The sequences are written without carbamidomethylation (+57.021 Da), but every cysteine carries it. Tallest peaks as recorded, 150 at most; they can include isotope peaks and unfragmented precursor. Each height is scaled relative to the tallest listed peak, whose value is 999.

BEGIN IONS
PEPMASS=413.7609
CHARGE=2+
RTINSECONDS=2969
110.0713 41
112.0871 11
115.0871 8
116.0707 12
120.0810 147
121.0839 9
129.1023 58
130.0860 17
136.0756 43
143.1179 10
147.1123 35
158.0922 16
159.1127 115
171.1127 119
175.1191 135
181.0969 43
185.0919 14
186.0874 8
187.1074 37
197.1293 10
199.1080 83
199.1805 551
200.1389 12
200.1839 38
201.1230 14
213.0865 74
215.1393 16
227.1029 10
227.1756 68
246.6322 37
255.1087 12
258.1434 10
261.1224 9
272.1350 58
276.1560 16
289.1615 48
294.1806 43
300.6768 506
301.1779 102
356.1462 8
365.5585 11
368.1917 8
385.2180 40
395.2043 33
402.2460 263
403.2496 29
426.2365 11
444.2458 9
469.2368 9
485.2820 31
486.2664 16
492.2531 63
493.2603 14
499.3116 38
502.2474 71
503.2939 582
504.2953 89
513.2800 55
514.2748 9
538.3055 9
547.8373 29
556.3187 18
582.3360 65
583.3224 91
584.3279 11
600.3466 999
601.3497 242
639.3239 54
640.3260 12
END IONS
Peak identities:
  175.1191 y1 +R
  289.1615 y2 +N
  402.2460 y3 +L
  503.2939 y4 +T
  600.3466 y5 +P
  300.6768 y5++
  227.1756 b2 +LI
  158.0922 y1-NH3
  272.1350 y2-NH3
  385.2180 y3-NH3
  485.2820 y4-H2O
  486.2664 y4-NH3
  582.3360 y5-H2O
  583.3224 y5-NH3
  199.1805 a2
  171.1127 internal PT-CO
  181.0969 internal PT-H2O
  197.1293 internal TL-H2O
  199.1080 internal PT
  215.1393 internal TL
  426.2365 internal PTLN
  112.0871 immonium R-NH3
  200.1839 a2 iso1
  301.1779 y5++ iso1
  403.2496 y3 iso1
  504.2953 y4 iso1
  584.3279 y5-NH3 iso1
  601.3497 y5 iso1
Call: LIPTLNR
Estimated confidence: fair, 65%
Other candidates: LIPTINR (speculative, 35%)
Observed mass: 825.507 Da

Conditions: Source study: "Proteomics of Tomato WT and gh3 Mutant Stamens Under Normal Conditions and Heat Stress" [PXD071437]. The sample was prepared from Solanum lycopersicum. Stamens ground, lysed in SDT buffer, FASP tryptic digestion, nano-UPLC coupled to Q Exactive Plus orbitrap mass spectrometer. Experimental condition: strain: Micro-Tom; material: stamens from 10 mm floral buds. Digestion protease: trypsin.